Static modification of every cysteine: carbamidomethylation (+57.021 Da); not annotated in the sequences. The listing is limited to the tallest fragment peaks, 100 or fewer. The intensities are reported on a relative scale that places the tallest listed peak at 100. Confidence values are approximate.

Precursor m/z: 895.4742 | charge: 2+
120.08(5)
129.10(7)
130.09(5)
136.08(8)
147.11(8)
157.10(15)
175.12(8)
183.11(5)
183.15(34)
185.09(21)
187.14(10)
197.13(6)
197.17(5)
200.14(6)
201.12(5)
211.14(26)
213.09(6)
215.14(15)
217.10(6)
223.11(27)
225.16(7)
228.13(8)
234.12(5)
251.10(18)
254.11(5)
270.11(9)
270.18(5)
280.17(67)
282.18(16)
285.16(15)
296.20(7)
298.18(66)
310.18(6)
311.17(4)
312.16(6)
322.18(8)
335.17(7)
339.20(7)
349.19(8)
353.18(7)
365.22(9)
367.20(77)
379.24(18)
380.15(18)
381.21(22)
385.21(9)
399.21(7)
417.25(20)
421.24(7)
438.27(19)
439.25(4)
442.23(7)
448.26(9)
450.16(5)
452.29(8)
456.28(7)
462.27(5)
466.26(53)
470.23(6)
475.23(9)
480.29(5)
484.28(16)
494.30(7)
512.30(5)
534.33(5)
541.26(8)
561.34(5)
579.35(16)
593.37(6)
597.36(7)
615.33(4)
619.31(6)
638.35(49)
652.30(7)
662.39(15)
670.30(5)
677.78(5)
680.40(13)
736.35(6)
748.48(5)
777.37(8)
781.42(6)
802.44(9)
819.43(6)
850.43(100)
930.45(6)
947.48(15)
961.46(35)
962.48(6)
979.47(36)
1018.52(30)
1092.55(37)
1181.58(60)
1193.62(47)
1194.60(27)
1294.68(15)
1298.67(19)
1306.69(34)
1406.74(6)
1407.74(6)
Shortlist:
  SPLSVLTIEPDGSIAYK, probability 0.90
Calculated mass: 1788.9509 Da
Error: -9.5 ppm
Share of listed intensity explained: 59%
Bond coverage: 13 of 16
From protein: Growth/differentiation factor 9 (GDF9, O60383)
Position in protein: 425-441
Neutral mass: 1788.934 Da
Order not shown by the fragments: S1-P2, P10-D11, G12-S13
Ion assignments: 129.10: y1-18; 130.09: y1-17; 136.08: imm Y; 147.11: y1; 157.10: a2; 183.11: internal LS-18; 183.15: internal PL-28; 185.09: b2; 187.14: internal LT-28; 197.13: internal LT-18; 201.12: internal LS; 211.14: internal PL; 213.09: internal PD; 215.14: internal LT; 270.11: internal PDG; 270.18: a3; 280.17: b3-18; 298.18: b3; 310.18: y2; 367.20: b4-18; 381.21: y3; 385.21: b4; 456.28: a5; 466.26: b5-18; 484.28: b5; 494.30: y4; 541.26: internal PDGSIA; 579.35: b6-18; 597.36: b6; 638.35: y6; 680.40: b7-18; 736.35: y7-17; 850.43: y8; 961.46: y9-18; 979.47: y9; 1092.55: y10; 1193.62: y11; 1306.69: y12

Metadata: Sample species: Homo sapiens. The data were collected using HCD fragmentation.